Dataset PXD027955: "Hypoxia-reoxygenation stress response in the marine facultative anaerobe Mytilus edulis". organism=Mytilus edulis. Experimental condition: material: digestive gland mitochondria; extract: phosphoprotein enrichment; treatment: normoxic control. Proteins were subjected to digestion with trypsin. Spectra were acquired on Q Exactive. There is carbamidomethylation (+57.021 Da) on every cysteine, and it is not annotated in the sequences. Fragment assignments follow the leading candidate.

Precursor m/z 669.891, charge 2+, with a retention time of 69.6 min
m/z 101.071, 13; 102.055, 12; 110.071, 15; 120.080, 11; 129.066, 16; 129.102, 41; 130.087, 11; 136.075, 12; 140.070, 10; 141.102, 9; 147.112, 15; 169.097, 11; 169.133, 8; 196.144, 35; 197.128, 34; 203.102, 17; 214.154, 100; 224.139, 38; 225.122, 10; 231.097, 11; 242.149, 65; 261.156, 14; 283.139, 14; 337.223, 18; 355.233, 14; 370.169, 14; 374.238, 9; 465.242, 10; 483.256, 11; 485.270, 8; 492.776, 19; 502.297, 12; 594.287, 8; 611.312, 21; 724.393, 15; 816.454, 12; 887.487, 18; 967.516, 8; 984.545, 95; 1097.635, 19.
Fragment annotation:
y1 +K 147.112
y2 +N 261.156
y3 +I 374.238
y4 +Q 502.297
y7 +NSI 816.454
y8 +A 887.487
y9 +P 984.545
y9 2+ 492.776
y10 +I 1097.635
b2 +QI 242.149
b3 +I 355.233
b7 724.393
y1-H2O 129.102
y1-NH3 130.087
y4-NH3 485.270
y9-NH3 967.516
b2-H2O 224.139
b2-NH3 225.122
b3-H2O 337.223
a1 101.071
a2 214.154
PA-CO internal 141.102
PA internal 169.097
PAN internal 283.139
PANS internal 370.169
PANSI internal 483.256
PANSIQ internal 611.312
Possible identities:
* QIIPANSIQINK | confident, 99%
Molecular formula: C59H103N17O18
Matched intensity: 76%
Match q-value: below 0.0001
Protein: non-specific protein-tyrosine kinase (MEDL_1664, A0A8S3PQR1)
Location: 49-60
Protein's organism: Mytilus edulis
Measured neutral mass: 1337.767 Da
Residues the ladder does not order: Q1-I2, N6-S7